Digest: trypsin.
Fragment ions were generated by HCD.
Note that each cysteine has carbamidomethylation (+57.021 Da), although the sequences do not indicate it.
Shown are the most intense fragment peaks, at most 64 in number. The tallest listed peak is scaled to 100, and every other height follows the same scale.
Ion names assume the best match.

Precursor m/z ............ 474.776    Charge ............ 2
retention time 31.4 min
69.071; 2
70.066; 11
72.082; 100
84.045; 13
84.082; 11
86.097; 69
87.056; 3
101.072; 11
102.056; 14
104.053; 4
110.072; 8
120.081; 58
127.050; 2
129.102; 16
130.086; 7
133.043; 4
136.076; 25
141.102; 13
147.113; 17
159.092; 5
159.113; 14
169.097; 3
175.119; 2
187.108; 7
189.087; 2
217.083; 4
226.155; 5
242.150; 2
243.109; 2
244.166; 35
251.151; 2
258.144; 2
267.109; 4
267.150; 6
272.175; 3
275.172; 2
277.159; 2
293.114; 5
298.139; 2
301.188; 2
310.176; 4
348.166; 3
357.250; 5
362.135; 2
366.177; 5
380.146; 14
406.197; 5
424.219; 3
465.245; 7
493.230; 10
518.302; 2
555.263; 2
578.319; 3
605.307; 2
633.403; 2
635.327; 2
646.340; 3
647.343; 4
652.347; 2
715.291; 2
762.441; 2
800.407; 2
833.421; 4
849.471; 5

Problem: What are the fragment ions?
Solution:
147.113  y1 +K
244.166  y2 +P
357.250  y3 +I
633.403  y5 +YL
762.441  y6 +E
849.471  y7 +S
187.108  b2 +VS
129.102  y1-H2O
130.086  y1-NH3
226.155  y2-H2O
169.097  b2-H2O
298.139  b3-H2O
159.113  a2
189.087  int(SE-CO)
217.083  int(SE)
293.114  int(EY)
362.135  int(SEY-H2O)
380.146  int(SEY)
406.197  int(EYL)
493.230  int(SEYL)
70.066  imm(P)
72.082  imm(V)
84.045  imm(E-H2O)
84.082  imm(K-NH3)
86.097  imm(L/I)
102.056  imm(E)
136.076  imm(Y)

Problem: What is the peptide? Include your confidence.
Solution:
#1 VSEYLIPK (confidence 0.99)

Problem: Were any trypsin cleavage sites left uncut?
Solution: Zero.

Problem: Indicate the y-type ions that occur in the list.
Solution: y1, y2, y3, y5, y6 and y7.

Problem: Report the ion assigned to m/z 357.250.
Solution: m/z 357.250 represents y3, namely the last 3 residues (IPK), charge 1+.

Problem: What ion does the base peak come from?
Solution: The peak at m/z 72.082 comes from imm(V), that is, the immonium ion of valine.